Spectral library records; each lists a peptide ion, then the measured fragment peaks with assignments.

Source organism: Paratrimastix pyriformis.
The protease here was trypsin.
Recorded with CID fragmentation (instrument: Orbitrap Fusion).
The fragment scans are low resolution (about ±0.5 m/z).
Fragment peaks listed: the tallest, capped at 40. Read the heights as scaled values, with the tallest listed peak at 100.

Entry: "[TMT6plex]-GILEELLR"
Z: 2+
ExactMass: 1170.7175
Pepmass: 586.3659
ms2:
- mz: 771.47
  intensity: 100
  ann: "b5"
- mz: 884.63
  intensity: 77
  ann: "b6"
- mz: 642.33
  intensity: 66
  ann: "b4"
- mz: 530.35
  intensity: 54
  ann: "y4"
- mz: 401.27
  intensity: 54
  ann: "y3"
- mz: 997.71
  intensity: 50
  ann: "b7"
- mz: 1016.67
  intensity: 38
- mz: 1014.67
  intensity: 20
- mz: 577.37
  intensity: 20
  ann: "precursor-H2O^2"
- mz: 1017.68
  intensity: 19
- mz: 513.38
  intensity: 18
  ann: "b3"
- mz: 175.10
  intensity: 17
  ann: "y1"
- mz: 772.50
  intensity: 17
  ann: "y6"
- mz: 1015.60
  intensity: 16
- mz: 400.18
  intensity: 16
  ann: "b2"
- mz: 942.66
  intensity: 14
- mz: 885.75
  intensity: 12
  ann: "b6+i"
- mz: 287.23
  intensity: 12
  ann: "b1"
- mz: 1013.73
  intensity: 11
- mz: 372.39
  intensity: 10
  ann: "a2"
- mz: 659.29
  intensity: 9
  ann: "y5"
- mz: 743.61
  intensity: 8
- mz: 230.09
  intensity: 8
- mz: 271.22
  intensity: 8
  ann: "y2-NH3"
- mz: 643.24
  intensity: 6
  ann: "b4+i"
- mz: 386.39
  intensity: 6
- mz: 747.67
  intensity: 6
- mz: 568.92
  intensity: 5
- mz: 999.12
  intensity: 5
- mz: 783.00
  intensity: 5
- mz: 614.38
  intensity: 5
  ann: "a4"
- mz: 660.10
  intensity: 5
  ann: "y5+i"
- mz: 540.22
  intensity: 5
- mz: 489.00
  intensity: 5
- mz: 259.23
  intensity: 5
  ann: "a1"
- mz: 563.05
  intensity: 4
- mz: 485.34
  intensity: 4
  ann: "a3"
- mz: 856.46
  intensity: 4
  ann: "a6"
- mz: 384.24
  intensity: 4
  ann: "y3-NH3"
- mz: 996.77
  intensity: 4
Chance of being right: 99%

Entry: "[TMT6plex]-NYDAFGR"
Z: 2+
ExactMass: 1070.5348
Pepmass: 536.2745
ms2:
- mz: 622.25
  intensity: 100
  ann: "b3"
- mz: 450.24
  intensity: 98
  ann: "y4"
- mz: 356.28
  intensity: 34
- mz: 574.38
  intensity: 25
- mz: 527.55
  intensity: 24
  ann: "precursor-H2O^2"
- mz: 765.34
  intensity: 18
- mz: 896.29
  intensity: 16
- mz: 693.30
  intensity: 16
  ann: "b4"
- mz: 840.43
  intensity: 15
  ann: "b5"
- mz: 897.46
  intensity: 15
  ann: "b6"
- mz: 914.36
  intensity: 14
- mz: 517.14
  intensity: 12
- mz: 724.86
  intensity: 11
- mz: 421.86
  intensity: 11
- mz: 913.36
  intensity: 10
- mz: 915.43
  intensity: 9
- mz: 519.19
  intensity: 9
- mz: 475.19
  intensity: 8
- mz: 634.18
  intensity: 7
- mz: 530.28
  intensity: 7
- mz: 507.52
  intensity: 7
- mz: 623.41
  intensity: 6
  ann: "b3+i"
- mz: 515.24
  intensity: 6
- mz: 917.43
  intensity: 6
- mz: 230.24
  intensity: 6
- mz: 344.29
  intensity: 6
  ann: "b1"
- mz: 842.37
  intensity: 5
- mz: 451.30
  intensity: 5
  ann: "y4+i"
- mz: 728.32
  intensity: 5
  ann: "y6"
- mz: 711.29
  intensity: 5
  ann: "y6-NH3"
- mz: 544.88
  intensity: 5
- mz: 503.16
  intensity: 5
- mz: 342.46
  intensity: 4
- mz: 916.46
  intensity: 4
- mz: 215.27
  intensity: 4
- mz: 504.47
  intensity: 4
- mz: 175.07
  intensity: 4
  ann: "y1"
- mz: 362.13
  intensity: 4
  ann: "y3-NH3"
- mz: 766.52
  intensity: 4
- mz: 500.81
  intensity: 4
Chance of being right: 99%